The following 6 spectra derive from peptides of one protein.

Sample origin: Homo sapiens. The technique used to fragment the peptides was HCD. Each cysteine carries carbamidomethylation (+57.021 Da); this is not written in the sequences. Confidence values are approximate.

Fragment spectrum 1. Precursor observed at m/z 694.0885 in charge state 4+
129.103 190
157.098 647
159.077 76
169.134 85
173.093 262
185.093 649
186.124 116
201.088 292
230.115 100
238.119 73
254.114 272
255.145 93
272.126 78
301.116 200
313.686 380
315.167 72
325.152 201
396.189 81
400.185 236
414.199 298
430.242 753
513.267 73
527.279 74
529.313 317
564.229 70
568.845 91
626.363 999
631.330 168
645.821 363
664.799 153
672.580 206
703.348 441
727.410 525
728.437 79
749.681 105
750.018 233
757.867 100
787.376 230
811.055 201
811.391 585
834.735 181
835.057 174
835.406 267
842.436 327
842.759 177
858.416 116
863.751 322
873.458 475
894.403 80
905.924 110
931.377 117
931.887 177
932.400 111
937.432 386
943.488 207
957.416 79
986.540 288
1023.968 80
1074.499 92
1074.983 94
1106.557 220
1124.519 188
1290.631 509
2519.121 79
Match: SPSAALSTGKPM[+15.9949]DSHPSYTDTPVSAPR
Assignment confidence: 0.99
Fragment ions:
129.103 190 none
157.098 647 a2
159.077 76 int SA
169.134 85 none
173.093 262 none
185.093 649 b2
186.124 116 int GK
201.088 292 none
230.115 100 int SAA
238.119 73 none
254.114 272 b3-H2O
255.145 93 y2-NH3
272.126 78 b3
301.116 200 none
313.686 380 y6 2+
315.167 72 none
325.152 201 b4-H2O
396.189 81 b5-H2O
400.185 236 none
414.199 298 b5
430.242 753 y4
513.267 73 none
527.279 74 b6
529.313 317 y5
564.229 70 int PSYTD
568.845 91 none
626.363 999 y6
631.330 168 none
645.821 363 y12 2+
664.799 153 none
672.580 206 none
703.348 441 none
727.410 525 y7
728.437 79 none
749.681 105 y21 3+
750.018 233 y21 3+ M+1
757.867 100 y14 2+
787.376 230 y22 3+
811.055 201 b24 3+
811.391 585 none
834.735 181 b25 3+
835.057 174 none
835.406 267 none
842.436 327 y8
842.759 177 none
858.416 116 none
863.751 322 y25 3+
873.458 475 none
894.403 80 none
905.924 110 none
931.377 117 none
931.887 177 none
932.400 111 none
937.432 386 y17 2+
943.488 207 y9
957.416 79 none
986.540 288 none
1023.968 80 b20 2+
1074.499 92 b21 2+
1074.983 94 none
1106.557 220 y10
1124.519 188 none
1290.631 509 y12
2519.121 79 none

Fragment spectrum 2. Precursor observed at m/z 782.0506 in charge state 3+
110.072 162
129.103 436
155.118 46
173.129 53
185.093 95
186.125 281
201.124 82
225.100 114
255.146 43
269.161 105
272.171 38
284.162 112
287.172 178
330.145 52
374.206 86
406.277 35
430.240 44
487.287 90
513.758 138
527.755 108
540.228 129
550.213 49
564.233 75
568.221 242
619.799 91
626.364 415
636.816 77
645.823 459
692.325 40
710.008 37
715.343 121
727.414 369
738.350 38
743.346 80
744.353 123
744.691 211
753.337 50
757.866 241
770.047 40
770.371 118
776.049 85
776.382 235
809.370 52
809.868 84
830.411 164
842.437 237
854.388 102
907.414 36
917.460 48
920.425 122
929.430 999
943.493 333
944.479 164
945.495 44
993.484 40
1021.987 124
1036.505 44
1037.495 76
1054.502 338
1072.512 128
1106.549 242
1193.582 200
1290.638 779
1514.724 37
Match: LSTGKPMDSHPSYTDTPVSAPR
Assignment confidence: 0.99
Fragment ions:
110.072 162 imm(H)
129.103 436 none
155.118 46 none
173.129 53 a2
185.093 95 int PS
186.125 281 int GK
201.124 82 b2
225.100 114 int SH
255.146 43 y2-NH3
269.161 105 int TGK-H2O
272.171 38 y2
284.162 112 b3-H2O
287.172 178 int TGK
330.145 52 none
374.206 86 int STGK
406.277 35 none
430.240 44 y4
487.287 90 b5
513.758 138 none
527.755 108 b10 2+
540.228 129 none
550.213 49 none
564.233 75 int PSYTD
568.221 242 int PMDSH
619.799 91 b12 2+
626.364 415 y6
636.816 77 y12-H2O 2+
645.823 459 y12 2+
692.325 40 b13-H2O 2+
710.008 37 none
715.343 121 y20 3+
727.414 369 y7
738.350 38 none
743.346 80 b14-NH3 2+
744.353 123 y21 3+
744.691 211 y21 3+ M+1
753.337 50 none
757.866 241 y14 2+
770.047 40 none
770.371 118 none
776.049 85 p-H2O 3+
776.382 235 p-NH3 3+
809.370 52 b15 2+
809.868 84 b15 2+ M+1
830.411 164 b8
842.437 237 y8
854.388 102 none
907.414 36 none
917.460 48 none
920.425 122 y17-H2O 2+
929.430 999 y17 2+
943.493 333 y9
944.479 164 none
945.495 44 none
993.484 40 y18 2+
1021.987 124 y19 2+
1036.505 44 b10-H2O
1037.495 76 none
1054.502 338 b10
1072.512 128 y20 2+
1106.549 242 y10
1193.582 200 y11
1290.638 779 y12
1514.724 37 y14

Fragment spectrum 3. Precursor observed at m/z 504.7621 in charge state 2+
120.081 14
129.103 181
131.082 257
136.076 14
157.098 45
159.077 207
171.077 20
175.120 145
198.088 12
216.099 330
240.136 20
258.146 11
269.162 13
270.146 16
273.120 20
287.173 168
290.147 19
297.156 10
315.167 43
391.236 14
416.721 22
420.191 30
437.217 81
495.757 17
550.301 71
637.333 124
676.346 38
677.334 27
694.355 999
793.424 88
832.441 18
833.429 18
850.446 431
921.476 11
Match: SAGVGSIFDR
Assignment confidence: 0.99
Fragment ions:
120.081 14 imm(F)
129.103 181 int GV-CO
131.082 257 a2
136.076 14 none
157.098 45 int GV
159.077 207 b2
171.077 20 none
175.120 145 y1
198.088 12 b3-H2O
216.099 330 b3
240.136 20 int GSI-H2O
258.146 11 int GSI
269.162 13 none
270.146 16 none
273.120 20 y2-NH3
287.173 168 a4
290.147 19 y2
297.156 10 b4-H2O
315.167 43 b4
391.236 14 none
416.721 22 y8-H2O 2+
420.191 30 y3-NH3
437.217 81 y3
495.757 17 p-H2O 2+
550.301 71 y4
637.333 124 y5
676.346 38 y6-H2O
677.334 27 y6-NH3
694.355 999 y6
793.424 88 y7
832.441 18 y8-H2O
833.429 18 none
850.446 431 y8
921.476 11 y9

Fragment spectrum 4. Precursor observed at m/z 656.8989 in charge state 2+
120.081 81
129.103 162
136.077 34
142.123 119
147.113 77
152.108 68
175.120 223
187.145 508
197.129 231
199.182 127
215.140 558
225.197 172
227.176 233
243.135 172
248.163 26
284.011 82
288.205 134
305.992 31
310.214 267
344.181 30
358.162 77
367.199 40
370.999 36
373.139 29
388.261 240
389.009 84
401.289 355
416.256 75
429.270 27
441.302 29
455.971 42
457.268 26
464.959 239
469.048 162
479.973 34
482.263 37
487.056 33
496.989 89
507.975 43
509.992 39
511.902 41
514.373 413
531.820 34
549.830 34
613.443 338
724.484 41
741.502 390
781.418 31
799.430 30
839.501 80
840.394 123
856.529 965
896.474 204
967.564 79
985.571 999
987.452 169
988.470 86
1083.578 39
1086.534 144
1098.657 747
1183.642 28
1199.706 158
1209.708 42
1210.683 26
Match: LTLEDQVILLR
Assignment confidence: 0.99
Fragment ions:
120.081 81 none
129.103 162 none
136.077 34 none
142.123 119 none
147.113 77 none
152.108 68 none
175.120 223 y1
187.145 508 a2
197.129 231 b2-H2O
199.182 127 int IL-CO
215.140 558 b2
225.197 172 none
227.176 233 int IL
243.135 172 int LE
248.163 26 none
284.011 82 none
288.205 134 y2
305.992 31 none
310.214 267 b3-H2O
344.181 30 int TLE
358.162 77 int LED
367.199 40 none
370.999 36 none
373.139 29 int EDQ
388.261 240 none
389.009 84 none
401.289 355 y3
416.256 75 none
429.270 27 a4
441.302 29 none
455.971 42 none
457.268 26 b4
464.959 239 none
469.048 162 none
479.973 34 none
482.263 37 none
487.056 33 none
496.989 89 none
507.975 43 none
509.992 39 none
511.902 41 none
514.373 413 y4
531.820 34 none
549.830 34 y9 2+
613.443 338 y5
724.484 41 none
741.502 390 y6
781.418 31 b7-H2O
799.430 30 b7
839.501 80 y7-NH3
840.394 123 none
856.529 965 y7
896.474 204 none
967.564 79 y8-H2O
985.571 999 y8
987.452 169 none
988.470 86 none
1083.578 39 none
1086.534 144 none
1098.657 747 y9
1183.642 28 none
1199.706 158 y10
1209.708 42 none
1210.683 26 none

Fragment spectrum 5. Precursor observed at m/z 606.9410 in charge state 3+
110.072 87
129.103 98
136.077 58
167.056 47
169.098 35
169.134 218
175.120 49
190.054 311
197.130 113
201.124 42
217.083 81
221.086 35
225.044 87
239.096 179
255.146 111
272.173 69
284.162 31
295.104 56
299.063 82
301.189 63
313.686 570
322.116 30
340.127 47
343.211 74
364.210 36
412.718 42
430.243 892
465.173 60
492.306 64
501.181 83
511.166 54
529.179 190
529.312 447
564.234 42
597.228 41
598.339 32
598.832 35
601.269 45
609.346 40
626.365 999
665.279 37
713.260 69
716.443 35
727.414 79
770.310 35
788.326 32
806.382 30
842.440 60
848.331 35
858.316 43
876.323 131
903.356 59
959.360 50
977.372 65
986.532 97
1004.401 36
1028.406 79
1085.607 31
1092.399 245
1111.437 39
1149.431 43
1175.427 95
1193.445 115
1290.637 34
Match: [+42.0106]-M[+15.9949]DSHPSYTDTPVSAPR
Assignment confidence: 0.99
Fragment ions:
110.072 87 imm(H)
129.103 98 none
136.077 58 imm(Y)
167.056 47 none
169.098 35 int AP
169.134 218 int PV-CO
175.120 49 y1
190.054 311 b1
197.130 113 int PV
201.124 42 none
217.083 81 int TD
221.086 35 none
225.044 87 none
239.096 179 none
255.146 111 y2-NH3
272.173 69 y2
284.162 31 int PVS
295.104 56 none
299.063 82 none
301.189 63 none
313.686 570 y6 2+
322.116 30 int DSH-H2O
340.127 47 int DSH
343.211 74 y3
364.210 36 y7 2+
412.718 42 y8-H2O 2+
430.243 892 y4
465.173 60 b4-CH4SO
492.306 64 none
501.181 83 a4
511.166 54 b4-H2O
529.179 190 b4
529.312 447 y5
564.234 42 int PSYTD
597.228 41 b10 2+
598.339 32 none
598.832 35 none
601.269 45 p-NH3 3+
609.346 40 none
626.365 999 y6
665.279 37 int PSYTDT
713.260 69 b6
716.443 35 none
727.414 79 y7
770.310 35 none
788.326 32 none
806.382 30 y15-H2O 2+
842.440 60 y8
848.331 35 a7
858.316 43 b7-H2O
876.323 131 b7
903.356 59 none
959.360 50 b8-H2O
977.372 65 b8
986.532 97 none
1004.401 36 none
1028.406 79 b9-CH4SO
1085.607 31 none
1092.399 245 b9
1111.437 39 none
1149.431 43 none
1175.427 95 b10-H2O
1193.445 115 b10
1290.637 34 y12

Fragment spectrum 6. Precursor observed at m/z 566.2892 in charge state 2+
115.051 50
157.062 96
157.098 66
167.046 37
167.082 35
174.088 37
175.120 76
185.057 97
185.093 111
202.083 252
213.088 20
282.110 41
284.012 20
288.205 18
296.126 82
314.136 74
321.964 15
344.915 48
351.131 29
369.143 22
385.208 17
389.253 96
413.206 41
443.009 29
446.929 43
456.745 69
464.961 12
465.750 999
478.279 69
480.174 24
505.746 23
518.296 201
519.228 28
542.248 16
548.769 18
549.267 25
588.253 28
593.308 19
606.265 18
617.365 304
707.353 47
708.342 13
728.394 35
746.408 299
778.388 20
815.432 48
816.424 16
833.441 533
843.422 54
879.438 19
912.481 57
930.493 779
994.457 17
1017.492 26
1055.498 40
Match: SNPSEVETLR
Assignment confidence: 0.99
Fragment ions:
115.051 50 none
157.062 96 none
157.098 66 int PS-CO
167.046 37 none
167.082 35 int PS-H2O
174.088 37 a2
175.120 76 y1
185.057 97 b2-NH3
185.093 111 int PS
202.083 252 b2
213.088 20 none
282.110 41 b3-NH3
284.012 20 none
288.205 18 y2
296.126 82 int PSE-H2O
314.136 74 int PSE
321.964 15 none
344.915 48 none
351.131 29 none
369.143 22 b4-NH3
385.208 17 none
389.253 96 y3
413.206 41 int PSEV
443.009 29 none
446.929 43 none
456.745 69 y8-H2O 2+
464.961 12 none
465.750 999 y8 2+
478.279 69 none
480.174 24 none
505.746 23 none
518.296 201 y4
519.228 28 none
542.248 16 int PSEVE
548.769 18 none
549.267 25 none
588.253 28 none
593.308 19 none
606.265 18 none
617.365 304 y5
707.353 47 none
708.342 13 none
728.394 35 y6-H2O
746.408 299 y6
778.388 20 none
815.432 48 y7-H2O
816.424 16 none
833.441 533 y7
843.422 54 none
879.438 19 none
912.481 57 y8-H2O
930.493 779 y8
994.457 17 none
1017.492 26 none
1055.498 40 none

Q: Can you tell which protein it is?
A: Retinoic acid receptor RXR-gamma (RXRG, P48443).

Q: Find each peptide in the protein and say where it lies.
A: SPSAALSTGKPMDSHPSYTDTPVSAPR (28-54), LSTGKPMDSHPSYTDTPVSAPR (33-54), MDSHPSYTDTPVSAPR (39-54), LTLEDQVILLR (293-303), SAGVGSIFDR (340-349), SNPSEVETLR (385-394).

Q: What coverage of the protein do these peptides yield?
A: Residues covered: 58; residues in the protein: 463; coverage: 13%.